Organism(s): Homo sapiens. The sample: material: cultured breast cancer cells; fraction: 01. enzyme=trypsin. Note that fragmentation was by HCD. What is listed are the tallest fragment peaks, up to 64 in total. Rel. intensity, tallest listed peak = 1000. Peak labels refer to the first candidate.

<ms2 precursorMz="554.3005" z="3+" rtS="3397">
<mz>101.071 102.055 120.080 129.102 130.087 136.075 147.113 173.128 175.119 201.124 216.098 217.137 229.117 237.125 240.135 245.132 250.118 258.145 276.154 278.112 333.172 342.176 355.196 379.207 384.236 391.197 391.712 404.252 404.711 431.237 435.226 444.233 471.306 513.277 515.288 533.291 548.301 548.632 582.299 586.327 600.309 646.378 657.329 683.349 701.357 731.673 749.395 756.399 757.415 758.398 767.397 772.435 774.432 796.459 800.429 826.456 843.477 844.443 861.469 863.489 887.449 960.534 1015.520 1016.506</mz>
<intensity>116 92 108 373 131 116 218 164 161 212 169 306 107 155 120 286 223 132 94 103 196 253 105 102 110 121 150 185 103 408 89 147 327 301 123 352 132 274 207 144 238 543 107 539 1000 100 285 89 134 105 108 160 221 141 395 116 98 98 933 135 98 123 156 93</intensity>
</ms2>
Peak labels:
y1 147.11
y2 276.15
y3 404.25
y4 533.29
y5 646.38
y6 774.43
y7 861.47
y7^2+ 431.24
y8 960.53
b3 384.24
b4 513.28
b5 600.31
b6 701.36
b7 800.43
b8 887.45
b8^2+ 444.23
b9 1015.52
y1-H2O 129.10
y1-NH3 130.09
y2-H2O 258.15
y4-H2O 515.29
y6-NH3 757.42
y6-NH3^2+ 379.21
y7-NH3 844.44
b5-H2O 582.30
b6-H2O 683.35
b6-H2O^2+ 342.18
b7-H2O^2+ 391.71
b8-H2O^2+ 435.23
a7 772.44
precursor-H2O^3+ 548.30
precursor-NH3^3+ 548.63
int. TV-CO 173.13
int. TV 201.12
int. SQ 216.10
imm. Q 101.07
imm. E 102.06
Call: RNLESTVSQIEKEK, firm, 99%
Modified residues: none | Precursor mass error: +0.3 ppm | Share of listed intensity explained: 69% | Backbone bonds with an ion: 11 of 13 | Measured neutral mass: 1659.880 Da | Order not shown by the fragments: R1-L3